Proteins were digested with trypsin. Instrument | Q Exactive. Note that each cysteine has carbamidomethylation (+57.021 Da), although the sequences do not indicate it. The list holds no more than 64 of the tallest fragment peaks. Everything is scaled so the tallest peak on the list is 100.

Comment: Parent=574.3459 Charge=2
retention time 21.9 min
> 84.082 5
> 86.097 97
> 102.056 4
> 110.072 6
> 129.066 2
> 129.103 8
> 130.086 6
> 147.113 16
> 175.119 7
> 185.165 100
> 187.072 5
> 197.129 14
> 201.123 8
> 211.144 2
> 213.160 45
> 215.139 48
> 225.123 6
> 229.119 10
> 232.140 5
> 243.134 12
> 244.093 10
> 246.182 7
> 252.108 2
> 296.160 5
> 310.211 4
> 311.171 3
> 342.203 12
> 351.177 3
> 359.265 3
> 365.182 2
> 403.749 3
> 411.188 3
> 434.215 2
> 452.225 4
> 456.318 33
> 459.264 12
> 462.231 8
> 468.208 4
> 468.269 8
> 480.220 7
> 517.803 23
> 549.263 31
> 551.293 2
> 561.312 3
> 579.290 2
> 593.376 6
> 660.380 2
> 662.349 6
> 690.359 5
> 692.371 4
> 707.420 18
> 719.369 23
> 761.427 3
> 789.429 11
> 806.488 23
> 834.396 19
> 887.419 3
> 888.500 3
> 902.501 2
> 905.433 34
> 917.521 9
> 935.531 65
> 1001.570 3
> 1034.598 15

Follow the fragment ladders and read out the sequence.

Precursor at m/z 574.3459 and 2+, hence neutral mass 1146.677 Da.

y series read C-terminus first; origin at water plus a proton (19.018):
y1 147.113: +128.095 = K
y2 246.182: +99.069 = V
y3 359.265: +113.083 = L/I
y4 456.318: +97.053 = P
y5 593.376: +137.058 = H
y6 707.420: +114.044 = N
y7 806.488: +99.068 = V
y8 935.531: +129.043 = E
y9 1034.598: +99.067 = V
Whole peptide (MH+) minus the last y ion: 113.09 = L/I

b ladder as read from the N-terminus, with a proton (1.007) as the base:
b2 213.160: +212.153 = tentatively L/I + V, order unknown
b3 342.203: +129.043 = E
b? 692.371: +350.168 = a gap (residues unknown)
b? 789.429: +97.058 = P
b? 902.501: +113.072 = L/I
b? 1001.570: +99.069 = V
Last b -> MH+ - H2O (whole peptide): 128.10 = K

Peptide matched to the spectrum: IVEVNHPLVK, computed mass 1146.676 Da. The mass differences alone cannot distinguish L from I.

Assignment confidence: almost certain
Fragment ions: a2 (185.165), Imm-L/I (86.097), y8 (935.531), b2 (213.160), y4 (456.318), y9^2+ (517.803), y7 (806.488), y6 (707.420), y1 (147.113), y9 (1034.598), b3 (342.203), y8-H2O^2+ (459.264), b7 (789.429), int. VE (229.119), y8-H2O (917.521), y8^2+ (468.269), int. VE-CO (201.123), y1-H2O (129.103), int. EVNH (480.220), y2 (246.182), y1-NH3 (130.086), y5 (593.376), Imm-H (110.072), Imm-K-NH3 (84.082), Imm-E (102.056), b6 (692.371), int. PLV (310.211), b9 (1001.570), y7^2+ (403.749), y3 (359.265), a7 (761.427), int. VNH (351.177), b8 (902.501), int. NH (252.108), int. PL (211.144)
Likely co-fragmented peptide: EIADGLSSAER (2+, m/z 574.28): y1 (175.119), b2 (243.134), y4 (462.231), y5 (549.263), y6 (662.349), y7 (719.369), y8 (834.396), y9 (905.433)